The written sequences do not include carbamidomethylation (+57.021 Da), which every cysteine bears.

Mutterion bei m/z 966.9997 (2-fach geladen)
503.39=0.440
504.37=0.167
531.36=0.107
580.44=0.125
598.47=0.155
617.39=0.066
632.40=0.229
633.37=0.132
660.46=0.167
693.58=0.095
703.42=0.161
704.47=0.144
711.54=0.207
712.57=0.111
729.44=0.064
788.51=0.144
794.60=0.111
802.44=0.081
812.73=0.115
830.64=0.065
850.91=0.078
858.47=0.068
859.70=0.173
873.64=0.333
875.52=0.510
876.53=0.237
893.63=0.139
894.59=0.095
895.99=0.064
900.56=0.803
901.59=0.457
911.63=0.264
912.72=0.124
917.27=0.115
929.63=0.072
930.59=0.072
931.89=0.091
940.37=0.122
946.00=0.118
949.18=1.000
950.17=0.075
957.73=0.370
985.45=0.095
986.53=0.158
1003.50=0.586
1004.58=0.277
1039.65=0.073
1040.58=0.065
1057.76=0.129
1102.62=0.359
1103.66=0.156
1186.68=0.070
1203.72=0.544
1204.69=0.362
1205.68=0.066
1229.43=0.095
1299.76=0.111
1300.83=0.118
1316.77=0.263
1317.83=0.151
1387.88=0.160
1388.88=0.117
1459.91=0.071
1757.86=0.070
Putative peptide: TLTGTAALTVQSQEENLR picked at isotope +1 (90%)
Chemical formula: C80H138N24O31
Bond coverage: 11 of 17
Measured neutral mass: 1931.985 Da (M+1 peak)
Residues the ladder does not order: T1-L2, T3-A6, E15-L17
Assigned peaks: 1003.50 y8, 1203.72 y10, 875.52 y7, 957.73 p-H2O²⁺, 1204.69 y10 M+1, 1102.62 y9, 1004.58 y8 M+1, 911.63 b10-H2O, 1316.77 y11, 876.53 y7 M+1, 711.54 b8-H2O, 859.70 y16²⁺, 660.46 y5, 1387.88 y12, 986.53 y8-NH3, 1103.66 y9 M+1, 598.47 b7-H2O, 1317.83 y11 M+1, 788.51 y6, 1057.76 b11, 912.72 b10-H2O M+1, 1388.88 y12 M+1, 712.57 b8-H2O M+1, 1299.76 y11-NH3, 531.36 y4, 1039.65 b11-H2O, 929.63 b10, 1757.86 b17, 1186.68 y10-NH3, 858.47 y7-NH3, 830.64 b9, 729.44 b8

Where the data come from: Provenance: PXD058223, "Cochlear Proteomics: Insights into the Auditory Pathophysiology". The origin of the sample is Mus musculus. The sample: strain: BALB/c; material: cochlea. Proteolytic enzyme: trypsin. Instrument and fragmentation method: LTQ Orbitrap Velos, CID. Expect fragment mass errors of up to 0.5 m/z.